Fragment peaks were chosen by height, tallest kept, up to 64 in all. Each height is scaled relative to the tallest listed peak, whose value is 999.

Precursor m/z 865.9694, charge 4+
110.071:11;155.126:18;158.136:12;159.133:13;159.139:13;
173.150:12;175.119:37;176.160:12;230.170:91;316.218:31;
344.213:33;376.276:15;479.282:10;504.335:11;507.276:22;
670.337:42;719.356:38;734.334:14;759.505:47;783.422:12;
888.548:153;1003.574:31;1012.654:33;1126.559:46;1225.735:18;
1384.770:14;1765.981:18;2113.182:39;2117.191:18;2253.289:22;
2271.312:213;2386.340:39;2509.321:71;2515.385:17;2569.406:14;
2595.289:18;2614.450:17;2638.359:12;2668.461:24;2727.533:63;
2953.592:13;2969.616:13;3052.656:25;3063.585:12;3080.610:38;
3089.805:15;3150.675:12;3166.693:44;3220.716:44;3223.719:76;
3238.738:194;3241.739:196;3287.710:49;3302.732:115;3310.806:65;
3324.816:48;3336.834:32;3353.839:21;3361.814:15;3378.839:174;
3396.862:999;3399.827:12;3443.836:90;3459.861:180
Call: (tmt)-NM(ox)QDLVEDFK(tmt)NK(tmt)YEDEINK(tmt)R
Est. probability: 99%
Mods: a TMT 6/10/11-plex tag on the N-terminus, oxidation on M2, a TMT 6/10/11-plex tag on K10, a TMT 6/10/11-plex tag on K12 and a TMT 6/10/11-plex tag on K19
Elemental formula: C140[13C]16H250N34[15N]4O47S
Monoisotopic mass: 3459.8479 Da
Intensity explained: 26%
Protein: Keratin, type II cytoskeletal 5 (KRT5, P13647)
Species: Homo sapiens
Measured neutral mass: 3459.848 Da
Peak annotations: 175.119 is y1, 230.170 is tag ion, 316.218 is a1, 344.213 is b1, 670.337 is b4-CH4SO, 734.334 is b4, 759.505 is y4, 783.422 is b5-CH4SO, 888.548 is y5, 1003.574 is y6, 1126.559 is b8-CH4SO, 2253.289 is y12-H2O, 2271.312 is y12, 2386.340 is y13, 2509.321 is b15-CH4SO, 2515.385 is y14, 2614.450 is y15, 2638.359 is b16-CH4SO, 2727.533 is y16, 2953.592 is y18-NH3

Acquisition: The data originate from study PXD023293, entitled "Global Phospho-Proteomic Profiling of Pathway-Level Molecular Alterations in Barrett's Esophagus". Sample: Homo sapiens. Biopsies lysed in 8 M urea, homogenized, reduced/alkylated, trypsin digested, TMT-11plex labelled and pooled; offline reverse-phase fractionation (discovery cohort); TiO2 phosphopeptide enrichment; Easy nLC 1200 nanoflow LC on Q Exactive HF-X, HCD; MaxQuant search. Conditions of this sample: material: esophageal biopsy; multiplexed: Barrett's esophagus, paired adjacent normal and non-Barrett's control biopsies. Protease for the digest: trypsin. The data come from Q Exactive HF-X. Fragments with a clear isotope pattern were recalculated as singly charged ions.